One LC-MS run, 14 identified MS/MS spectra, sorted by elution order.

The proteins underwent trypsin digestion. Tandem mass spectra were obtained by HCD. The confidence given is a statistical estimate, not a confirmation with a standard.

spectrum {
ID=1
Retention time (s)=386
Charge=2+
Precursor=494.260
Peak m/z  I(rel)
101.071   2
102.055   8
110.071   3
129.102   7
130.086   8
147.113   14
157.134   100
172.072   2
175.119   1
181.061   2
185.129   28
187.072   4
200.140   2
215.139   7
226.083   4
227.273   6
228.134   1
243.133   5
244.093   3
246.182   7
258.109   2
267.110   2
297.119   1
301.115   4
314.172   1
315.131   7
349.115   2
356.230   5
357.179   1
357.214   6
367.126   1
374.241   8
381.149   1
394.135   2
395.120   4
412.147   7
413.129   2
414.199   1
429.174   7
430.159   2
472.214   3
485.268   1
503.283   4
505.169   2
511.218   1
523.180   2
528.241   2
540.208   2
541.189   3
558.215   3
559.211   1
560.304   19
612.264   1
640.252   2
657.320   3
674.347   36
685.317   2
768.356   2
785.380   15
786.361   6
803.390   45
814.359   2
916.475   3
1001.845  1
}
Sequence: ALENGEQVK
Conf.: 0.99
Next best: none in contention
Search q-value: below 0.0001
Peak assignments: immonium Q (101.07) | immonium E (102.06) | y1-H2O (129.10) | y1-NH3 (130.09) | y1 (147.11) | a2 (157.13) | internal NG (172.07) | b2 (185.13) | internal GE (187.07) | internal QV-CO (200.14) | internal LE-CO (215.14) | internal EN-H2O (226.08) | internal QV (228.13) | internal LE (243.13) | internal EN (244.09) | y2 (246.18) | internal EQ (258.11) | internal GEQ-H2O (297.12) | internal ENG (301.12) | b3 (314.17) | internal GEQ (315.13) | y3-H2O (356.23) | internal LEN (357.18) | y3-NH3 (357.21) | y3 (374.24) | internal LENG (414.20) | internal NGEQ (429.17) | internal ENGE (430.16) | y4-H2O (485.27) | y4 (503.28) | y5 (560.30) | y6-NH3 (657.32) | y6 (674.35) | y7-H2O (785.38) | y7-NH3 (786.36) | y7 (803.39) | y8 (916.48)

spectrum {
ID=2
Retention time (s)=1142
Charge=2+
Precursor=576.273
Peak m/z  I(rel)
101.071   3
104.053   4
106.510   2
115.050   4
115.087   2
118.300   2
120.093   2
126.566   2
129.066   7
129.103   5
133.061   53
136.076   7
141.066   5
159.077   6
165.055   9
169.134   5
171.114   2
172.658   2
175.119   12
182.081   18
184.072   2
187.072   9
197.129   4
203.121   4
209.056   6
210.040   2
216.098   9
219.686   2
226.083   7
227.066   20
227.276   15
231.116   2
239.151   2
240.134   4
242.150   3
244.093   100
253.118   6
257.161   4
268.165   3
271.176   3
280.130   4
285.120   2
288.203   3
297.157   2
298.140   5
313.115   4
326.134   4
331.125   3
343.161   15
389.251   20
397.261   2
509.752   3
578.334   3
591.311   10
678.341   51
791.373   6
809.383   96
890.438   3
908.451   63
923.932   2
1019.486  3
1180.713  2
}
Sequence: DQVMSSDTLR
Conf.: 0.99
Next best: none in contention
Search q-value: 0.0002
Peak assignments: immonium Q (101.07) | immonium M (104.05) | y1 (175.12) | internal VM-CO (203.12) | a2 (216.10) | b2-H2O (226.08) | b2-NH3 (227.07) | internal VM (231.12) | b2 (244.09) | y2-NH3 (271.18) | y2 (288.20) | b3-NH3 (326.13) | b3 (343.16) | y3 (389.25) | y9-H2O 2+ (509.75) | y5 (591.31) | y6 (678.34) | y7-H2O (791.37) | y7 (809.38) | y8-H2O (890.44) | y8 (908.45) | y9-NH3 (1019.49)

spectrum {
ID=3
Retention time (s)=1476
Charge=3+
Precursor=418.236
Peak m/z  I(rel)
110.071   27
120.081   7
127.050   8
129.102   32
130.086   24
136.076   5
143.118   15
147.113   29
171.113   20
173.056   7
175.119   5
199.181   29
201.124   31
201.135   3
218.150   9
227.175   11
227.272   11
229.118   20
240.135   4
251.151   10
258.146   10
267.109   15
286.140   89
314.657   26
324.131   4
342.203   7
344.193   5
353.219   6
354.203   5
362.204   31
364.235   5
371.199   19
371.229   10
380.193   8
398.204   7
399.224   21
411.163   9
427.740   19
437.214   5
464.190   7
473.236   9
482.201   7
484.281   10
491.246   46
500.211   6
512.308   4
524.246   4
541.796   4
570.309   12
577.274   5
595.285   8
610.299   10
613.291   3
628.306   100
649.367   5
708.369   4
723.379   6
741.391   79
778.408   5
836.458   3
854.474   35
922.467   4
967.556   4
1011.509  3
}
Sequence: LGDLLIHEGSAK
Conf.: 0.99
Next best: none in contention
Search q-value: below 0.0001
Peak assignments: immonium H (110.07) | y1-H2O (129.10) | y1-NH3 (130.09) | a2 (143.12) | y1 (147.11) | b2 (171.11) | internal GD (173.06) | internal LL-CO (199.18) | y2-NH3 (201.12) | y2 (218.15) | internal LL (227.18) | internal DL (229.12) | internal IH (251.15) | a3 (258.15) | internal HE (267.11) | b3 (286.14) | y6 2+ (314.66) | internal HEG (324.13) | internal DLL (342.20) | y4-H2O (344.19) | y4 (362.20) | internal LIH (364.24) | y7 2+ (371.20) | a4 (371.23) | internal IHE (380.19) | b4 (399.22) | internal HEGS (411.16) | y8 2+ (427.74) | internal IHEG (437.21) | y5-H2O (473.24) | y9 2+ (484.28) | y5 (491.25) | b5 (512.31) | y10 2+ (541.80) | y11 2+ (570.31) | y6-H2O (610.30) | y6 (628.31) | y7-H2O (723.38) | y7 (741.39) | y8-H2O (836.46) | y8 (854.47) | y9 (967.56)

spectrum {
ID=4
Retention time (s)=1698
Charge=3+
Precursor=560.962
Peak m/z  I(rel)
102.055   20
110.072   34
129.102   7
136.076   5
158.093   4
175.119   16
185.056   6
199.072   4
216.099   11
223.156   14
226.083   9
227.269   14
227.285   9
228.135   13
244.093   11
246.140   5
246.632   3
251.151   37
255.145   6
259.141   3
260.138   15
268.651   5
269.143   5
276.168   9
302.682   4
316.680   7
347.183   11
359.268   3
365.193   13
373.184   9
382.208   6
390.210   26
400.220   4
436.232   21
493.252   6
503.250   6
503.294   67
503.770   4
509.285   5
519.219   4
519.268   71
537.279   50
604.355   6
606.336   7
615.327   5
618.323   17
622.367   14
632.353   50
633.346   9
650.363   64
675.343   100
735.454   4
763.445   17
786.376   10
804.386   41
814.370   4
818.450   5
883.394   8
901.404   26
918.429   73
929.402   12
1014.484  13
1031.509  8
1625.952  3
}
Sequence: HLNATIINEGDINTR
Conf.: 0.99
Next best: none in contention
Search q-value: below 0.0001
Peak assignments: immonium E (102.06) | immonium H (110.07) | y1-NH3 (158.09) | y1 (175.12) | internal NT (216.10) | a2 (223.16) | internal NE-H2O (226.08) | internal LN (228.14) | internal NE (244.09) | b2 (251.15) | y2-NH3 (259.14) | b5-H2O 2+ (260.14) | b5 2+ (269.14) | y2 (276.17) | b6-H2O 2+ (316.68) | b3-H2O (347.18) | b3 (365.19) | y3-NH3 (373.18) | y3 (390.21) | internal LNAT (400.22) | b4 (436.23) | y4 (503.29) | b9 2+ (503.77) | a5 (509.29) | b5-H2O (519.27) | b5 (537.28) | y5 (618.32) | a6 (622.37) | b6-H2O (632.35) | b6 (650.36) | y6 (675.34) | a7 (735.45) | b7 (763.45) | y7-H2O (786.38) | y7 (804.39) | y8-NH3 (901.40) | y8 (918.43) | y9-NH3 (1014.48) | y9 (1031.51)

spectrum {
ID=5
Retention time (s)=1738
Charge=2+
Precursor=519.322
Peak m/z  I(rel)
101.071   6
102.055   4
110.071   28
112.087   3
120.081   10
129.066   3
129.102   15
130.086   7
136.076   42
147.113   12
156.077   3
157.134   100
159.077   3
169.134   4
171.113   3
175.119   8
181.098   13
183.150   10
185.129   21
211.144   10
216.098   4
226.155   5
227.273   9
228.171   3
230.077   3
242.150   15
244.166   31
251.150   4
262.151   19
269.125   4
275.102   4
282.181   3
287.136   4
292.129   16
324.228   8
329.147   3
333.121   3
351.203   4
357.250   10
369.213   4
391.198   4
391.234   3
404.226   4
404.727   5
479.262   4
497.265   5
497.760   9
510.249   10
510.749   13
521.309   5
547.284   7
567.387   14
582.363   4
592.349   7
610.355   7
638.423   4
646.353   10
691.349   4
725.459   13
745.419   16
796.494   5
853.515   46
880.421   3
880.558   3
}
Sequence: AIGASAPILPK
Conf.: 0.99
Next best: none in contention
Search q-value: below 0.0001
Peak assignments: internal GA-CO (101.07) | internal GA (129.07) | y1-H2O (129.10) | y1-NH3 (130.09) | y1 (147.11) | a2 (157.13) | internal AS (159.08) | internal IG (171.11) | internal PI-CO (183.15) | b2 (185.13) | internal PI (211.14) | internal GAS (216.10) | y2-H2O (226.16) | b3 (242.15) | y2 (244.17) | internal API (282.18) | internal GASA (287.14) | internal PIL (324.23) | y3 (357.25) | internal SAPI (369.21) | y5 (567.39) | y6 (638.42) | y7 (725.46) | y8 (796.49) | y9 (853.52)

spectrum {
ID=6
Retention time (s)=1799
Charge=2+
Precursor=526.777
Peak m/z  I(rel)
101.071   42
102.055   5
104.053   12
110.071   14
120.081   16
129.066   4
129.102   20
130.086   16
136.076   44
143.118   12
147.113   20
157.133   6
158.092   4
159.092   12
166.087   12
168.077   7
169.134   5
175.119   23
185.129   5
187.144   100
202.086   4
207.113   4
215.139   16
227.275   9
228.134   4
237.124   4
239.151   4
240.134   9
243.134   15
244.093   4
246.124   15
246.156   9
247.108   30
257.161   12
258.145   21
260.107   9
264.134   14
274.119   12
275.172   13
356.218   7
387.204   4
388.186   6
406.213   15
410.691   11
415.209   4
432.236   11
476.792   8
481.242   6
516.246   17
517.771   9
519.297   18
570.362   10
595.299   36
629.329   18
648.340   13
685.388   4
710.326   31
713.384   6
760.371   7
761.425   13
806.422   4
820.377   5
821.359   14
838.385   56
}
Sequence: QYLELMQK
Conf.: 0.99
Next best: none in contention
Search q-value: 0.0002
Peak assignments: a1 (101.07) | immonium E (102.06) | immonium M (104.05) | y1-H2O (129.10) | y1-NH3 (130.09) | immonium Y (136.08) | y1 (147.11) | y2-H2O (257.16) | y2-NH3 (258.15) | a2 (264.13) | b2-H2O (274.12) | y2 (275.17) | internal LEL (356.22) | b3-H2O (387.20) | b3-NH3 (388.19) | y3 (406.21) | b4-H2O (516.25) | precursor-H2O 2+ (517.77) | y4 (519.30) | b5-H2O (629.33) | y5 (648.34) | b6-H2O (760.37) | y6 (761.43)

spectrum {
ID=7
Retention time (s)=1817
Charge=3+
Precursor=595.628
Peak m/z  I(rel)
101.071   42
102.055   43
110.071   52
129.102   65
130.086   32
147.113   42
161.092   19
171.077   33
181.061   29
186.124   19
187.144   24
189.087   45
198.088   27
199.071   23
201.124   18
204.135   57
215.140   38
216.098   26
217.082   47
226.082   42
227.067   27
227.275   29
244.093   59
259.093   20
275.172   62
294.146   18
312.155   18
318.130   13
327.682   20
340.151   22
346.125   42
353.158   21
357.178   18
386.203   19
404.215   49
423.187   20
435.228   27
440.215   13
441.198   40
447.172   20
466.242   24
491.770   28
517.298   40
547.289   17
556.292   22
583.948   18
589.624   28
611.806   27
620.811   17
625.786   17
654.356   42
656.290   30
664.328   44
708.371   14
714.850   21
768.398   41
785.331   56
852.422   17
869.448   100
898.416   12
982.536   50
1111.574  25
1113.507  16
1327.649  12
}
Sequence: QDLTSEEITNHIEAGK
Conf.: 0.99
Next best: none in contention
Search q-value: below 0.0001
Peak assignments: a1 (101.07) | immonium E (102.06) | immonium H (110.07) | y1-H2O (129.10) | y1-NH3 (130.09) | y1 (147.11) | internal TS-CO (161.09) | internal TS-H2O (171.08) | y2-H2O (186.12) | internal LT-CO (187.14) | internal TS (189.09) | internal SE-H2O (199.07) | y2 (204.14) | internal LT (215.14) | a2 (216.10) | internal SE (217.08) | b2-H2O (226.08) | b2-NH3 (227.07) | b2 (244.09) | internal EE (259.09) | y3 (275.17) | internal TSE (318.13) | y6 2+ (327.68) | b3-NH3 (340.15) | internal SEE (346.13) | internal TNH (353.16) | b3 (357.18) | y4-H2O (386.20) | y4 (404.22) | y8 2+ (435.23) | b4-H2O (440.22) | b4-NH3 (441.20) | internal TSEE (447.17) | internal ITNH (466.24) | y9 2+ (491.77) | y5 (517.30) | y10-H2O 2+ (547.29) | y10 2+ (556.29) | precursor-H2O 3+ (589.62) | y11-H2O 2+ (611.81) | y11 2+ (620.81) | b11-H2O 2+ (625.79) | y6 (654.36) | b6-H2O (656.29) | y12 2+ (664.33) | y13 2+ (714.85) | y7 (768.40) | b7-H2O (785.33) | y8-NH3 (852.42) | y8 (869.45) | b8-H2O (898.42) | y9 (982.54) | y10 (1111.57) | b10-H2O (1113.51) | y12 (1327.65)

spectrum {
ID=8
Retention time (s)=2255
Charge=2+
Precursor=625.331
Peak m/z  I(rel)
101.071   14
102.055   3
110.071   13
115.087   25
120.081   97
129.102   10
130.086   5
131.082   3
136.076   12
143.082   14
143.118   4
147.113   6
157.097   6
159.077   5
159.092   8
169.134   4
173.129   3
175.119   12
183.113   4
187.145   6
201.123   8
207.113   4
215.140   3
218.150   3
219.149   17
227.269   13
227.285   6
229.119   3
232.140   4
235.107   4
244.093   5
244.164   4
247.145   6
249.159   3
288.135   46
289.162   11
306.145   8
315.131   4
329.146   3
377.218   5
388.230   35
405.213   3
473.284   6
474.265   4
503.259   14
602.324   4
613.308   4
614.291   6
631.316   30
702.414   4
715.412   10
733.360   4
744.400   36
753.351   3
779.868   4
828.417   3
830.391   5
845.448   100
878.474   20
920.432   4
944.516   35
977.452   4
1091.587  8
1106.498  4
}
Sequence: ASFVTLQDVGGR
Conf.: 0.99
Next best: none in contention
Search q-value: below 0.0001
Peak assignments: immonium Q (101.07) | immonium F (120.08) | internal VG-CO (129.10) | a2 (131.08) | internal VG (157.10) | b2 (159.08) | internal VT-CO (173.13) | y1 (175.12) | internal VT-H2O (183.11) | internal TL-CO (187.15) | internal VT (201.12) | internal SF-CO (207.11) | internal TL (215.14) | internal FV-CO (219.15) | y2 (232.14) | internal SF (235.11) | internal QD (244.09) | internal FV (247.15) | b3-H2O (288.14) | y3 (289.16) | b3 (306.15) | internal DVGG (329.15) | a4 (377.22) | y4 (388.23) | b4 (405.21) | y5 (503.26) | y6-H2O (613.31) | y6-NH3 (614.29) | y6 (631.32) | y7 (744.40) | y8-NH3 (828.42) | y8 (845.45) | y9 (944.52) | y10 (1091.59)

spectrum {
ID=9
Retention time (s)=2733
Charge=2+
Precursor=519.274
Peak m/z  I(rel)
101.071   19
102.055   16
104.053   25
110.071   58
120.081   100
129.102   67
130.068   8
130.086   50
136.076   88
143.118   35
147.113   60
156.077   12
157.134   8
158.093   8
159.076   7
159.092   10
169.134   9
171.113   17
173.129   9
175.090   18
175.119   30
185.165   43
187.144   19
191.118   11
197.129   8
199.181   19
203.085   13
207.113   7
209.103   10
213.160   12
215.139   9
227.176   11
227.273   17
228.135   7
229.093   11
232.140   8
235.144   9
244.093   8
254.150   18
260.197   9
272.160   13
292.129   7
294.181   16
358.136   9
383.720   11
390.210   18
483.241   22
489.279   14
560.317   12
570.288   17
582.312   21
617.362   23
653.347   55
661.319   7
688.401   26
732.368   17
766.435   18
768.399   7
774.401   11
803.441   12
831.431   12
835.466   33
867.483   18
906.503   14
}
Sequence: MAFASLIER
Conf.: 0.90
Next best: none in contention
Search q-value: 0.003
Peak assignments: immonium E (102.06) | immonium M (104.05) | immonium F (120.08) | y1-NH3 (158.09) | a2 (175.09) | y1 (175.12) | b2 (203.09) | internal ASL-H2O (254.15) | internal ASL (272.16) | y5 (617.36) | y6 (688.40) | y7 (835.47) | y8 (906.50)

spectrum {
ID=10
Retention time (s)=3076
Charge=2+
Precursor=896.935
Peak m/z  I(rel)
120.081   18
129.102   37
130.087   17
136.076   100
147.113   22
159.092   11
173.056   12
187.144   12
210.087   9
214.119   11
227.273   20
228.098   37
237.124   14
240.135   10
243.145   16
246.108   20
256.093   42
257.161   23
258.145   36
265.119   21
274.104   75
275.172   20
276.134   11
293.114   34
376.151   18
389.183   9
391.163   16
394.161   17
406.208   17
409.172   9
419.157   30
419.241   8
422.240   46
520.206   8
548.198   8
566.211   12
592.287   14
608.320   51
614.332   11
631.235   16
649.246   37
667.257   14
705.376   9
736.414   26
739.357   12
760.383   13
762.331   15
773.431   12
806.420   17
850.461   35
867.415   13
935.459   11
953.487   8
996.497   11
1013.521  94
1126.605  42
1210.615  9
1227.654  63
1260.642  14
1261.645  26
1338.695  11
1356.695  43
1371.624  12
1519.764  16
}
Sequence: DGTYETIYNKWFQK
Conf.: 0.99
Next best: none in contention
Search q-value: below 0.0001
Peak assignments: immonium F (120.08) | y1-H2O (129.10) | y1-NH3 (130.09) | immonium Y (136.08) | y1 (147.11) | immonium W (159.09) | b2 (173.06) | internal TY-CO (237.12) | internal NK (243.15) | a3 (246.11) | b3-H2O (256.09) | y2-H2O (257.16) | y2-NH3 (258.15) | internal TY (265.12) | b3 (274.10) | y2 (275.17) | internal FQ (276.13) | internal YE (293.11) | internal TYE-H2O (376.15) | internal TYE (394.16) | internal YNK (406.21) | b4-H2O (419.16) | y3 (422.24) | b5-H2O (548.20) | b5 (566.21) | internal YNKW (592.29) | y4 (608.32) | y9 2+ (614.33) | b6-H2O (649.25) | b6 (667.26) | y5 (736.41) | y11 2+ (760.38) | b7-H2O (762.33) | y6 (850.46) | y7-NH3 (996.50) | y7 (1013.52) | y8 (1126.61) | y9 (1227.65) | y10-H2O (1338.70) | y10 (1356.70) | b11 (1371.62) | y11 (1519.76)

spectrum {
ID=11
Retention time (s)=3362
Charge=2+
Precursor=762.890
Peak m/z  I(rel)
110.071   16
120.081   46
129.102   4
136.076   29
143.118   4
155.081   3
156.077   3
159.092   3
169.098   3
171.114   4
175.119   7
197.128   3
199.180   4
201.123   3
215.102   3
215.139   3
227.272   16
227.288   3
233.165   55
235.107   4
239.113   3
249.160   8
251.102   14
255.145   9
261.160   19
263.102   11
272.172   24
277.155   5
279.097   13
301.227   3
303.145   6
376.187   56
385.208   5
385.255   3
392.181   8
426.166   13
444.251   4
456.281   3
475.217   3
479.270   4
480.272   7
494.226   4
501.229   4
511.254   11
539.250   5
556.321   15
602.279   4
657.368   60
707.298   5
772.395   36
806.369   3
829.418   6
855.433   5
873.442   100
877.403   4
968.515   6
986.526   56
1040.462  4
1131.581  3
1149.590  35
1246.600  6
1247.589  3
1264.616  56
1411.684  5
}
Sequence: LFDYLTDTGNLPR
Conf.: 0.99
Next best: none in contention
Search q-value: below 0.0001
Peak assignments: immonium F (120.08) | immonium Y (136.08) | y1 (175.12) | internal LT-H2O (197.13) | internal LT (215.14) | a2 (233.17) | internal FD-CO (235.11) | internal YL-CO (249.16) | internal DY-CO (251.10) | y2-NH3 (255.15) | b2 (261.16) | internal FD (263.10) | y2 (272.17) | internal YL (277.16) | internal DY (279.10) | b3 (376.19) | y3 (385.26) | internal DYL (392.18) | internal FDY (426.17) | a4 (511.25) | b4 (539.25) | y5 (556.32) | y6 (657.37) | y7 (772.40) | y8-H2O (855.43) | y8 (873.44) | y9-H2O (968.52) | y9 (986.53) | y10-H2O (1131.58) | y10 (1149.59) | y11-H2O (1246.60) | y11-NH3 (1247.59) | y11 (1264.62) | y12 (1411.68)

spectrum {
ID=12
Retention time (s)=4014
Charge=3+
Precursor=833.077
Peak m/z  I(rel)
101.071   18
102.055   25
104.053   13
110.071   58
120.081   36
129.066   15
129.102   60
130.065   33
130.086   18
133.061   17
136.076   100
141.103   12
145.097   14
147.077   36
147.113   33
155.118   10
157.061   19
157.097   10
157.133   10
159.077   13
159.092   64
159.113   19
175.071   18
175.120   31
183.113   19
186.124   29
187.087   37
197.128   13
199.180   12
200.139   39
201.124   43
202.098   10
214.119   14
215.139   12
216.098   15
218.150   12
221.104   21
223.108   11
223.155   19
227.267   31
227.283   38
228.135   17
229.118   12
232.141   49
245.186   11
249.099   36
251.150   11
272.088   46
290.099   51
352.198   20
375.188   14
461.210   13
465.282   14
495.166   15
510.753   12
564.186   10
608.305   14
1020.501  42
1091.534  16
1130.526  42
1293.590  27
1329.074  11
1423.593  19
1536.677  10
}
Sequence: TLHIYNWSDYIAPDTVANFEK
Conf.: 0.90
Next best: none in contention
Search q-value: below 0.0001
Peak assignments: immonium E (102.06) | immonium H (110.07) | immonium F (120.08) | y1-H2O (129.10) | y1-NH3 (130.09) | immonium Y (136.08) | y1 (147.11) | immonium W (159.09) | b2-H2O (197.13) | b2 (215.14) | b3 (352.20) | b4 (465.28) | y9 2+ (510.75) | y5 (608.31) | y9 (1020.50) | y10 (1091.53) | b9 (1130.53) | b10 (1293.59)

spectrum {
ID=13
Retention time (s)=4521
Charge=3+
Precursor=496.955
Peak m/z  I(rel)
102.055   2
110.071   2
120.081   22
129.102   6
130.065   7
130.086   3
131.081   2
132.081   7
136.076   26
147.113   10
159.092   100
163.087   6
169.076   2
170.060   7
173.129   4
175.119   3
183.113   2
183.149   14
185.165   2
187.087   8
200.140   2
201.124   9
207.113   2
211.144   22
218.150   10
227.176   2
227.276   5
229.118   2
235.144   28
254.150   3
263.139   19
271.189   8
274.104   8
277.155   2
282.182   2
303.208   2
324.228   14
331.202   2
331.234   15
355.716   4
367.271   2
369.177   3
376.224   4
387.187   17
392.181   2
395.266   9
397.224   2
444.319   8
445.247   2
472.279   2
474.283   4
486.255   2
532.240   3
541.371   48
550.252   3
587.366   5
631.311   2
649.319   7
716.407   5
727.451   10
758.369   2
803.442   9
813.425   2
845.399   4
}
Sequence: YVLSADIWPLLAK
Conf.: 0.99
Next best: none in contention
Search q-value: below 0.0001
Peak assignments: y1-H2O (129.10) | y1-NH3 (130.09) | immonium Y (136.08) | y1 (147.11) | immonium W (159.09) | internal PL-CO (183.15) | y2-H2O (200.14) | y2-NH3 (201.12) | internal PL (211.14) | y2 (218.15) | internal LL (227.18) | internal DI (229.12) | a2 (235.14) | b2 (263.14) | y5 2+ (271.19) | internal SAD (274.10) | internal PLL (324.23) | y3 (331.23) | y6-NH3 2+ (355.72) | b3 (376.22) | internal LSAD (387.19) | internal PLLA (395.27) | internal IWP (397.22) | y4 (444.32) | b4-H2O (445.25) | y5 (541.37) | b6-H2O (631.31) | b6 (649.32) | y6 (727.45)

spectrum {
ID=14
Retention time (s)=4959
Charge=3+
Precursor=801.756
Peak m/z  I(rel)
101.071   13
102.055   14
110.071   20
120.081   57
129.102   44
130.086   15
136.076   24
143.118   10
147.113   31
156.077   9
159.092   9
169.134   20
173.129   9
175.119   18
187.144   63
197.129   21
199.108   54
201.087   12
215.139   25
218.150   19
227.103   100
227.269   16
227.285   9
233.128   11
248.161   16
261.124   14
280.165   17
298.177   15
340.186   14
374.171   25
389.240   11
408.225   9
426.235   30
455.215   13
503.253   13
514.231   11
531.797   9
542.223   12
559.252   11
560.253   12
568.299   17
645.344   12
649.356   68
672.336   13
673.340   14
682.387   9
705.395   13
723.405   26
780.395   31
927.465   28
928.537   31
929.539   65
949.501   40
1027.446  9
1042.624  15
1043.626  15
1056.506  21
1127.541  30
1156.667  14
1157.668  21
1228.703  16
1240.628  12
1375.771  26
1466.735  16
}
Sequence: TIPVTQPSLPELAEFMPYLEK
Conf.: 0.99
Next best: none in contention
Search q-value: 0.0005
Peak assignments: immonium Q (101.07) | immonium E (102.06) | immonium F (120.08) | y1-H2O (129.10) | y1-NH3 (130.09) | immonium Y (136.08) | y1 (147.11) | a2 (187.14) | b2-H2O (197.13) | b2 (215.14) | internal PVT-H2O (280.17) | internal PVT (298.18) | internal LPE (340.19) | y3 (389.24) | internal PVTQ (426.24) | internal PYLE (503.25) | y5 (649.36) | y6 (780.40) | y7 (927.47) | y8 (1056.51) | y9 (1127.54) | y10 (1240.63) | y12 (1466.74)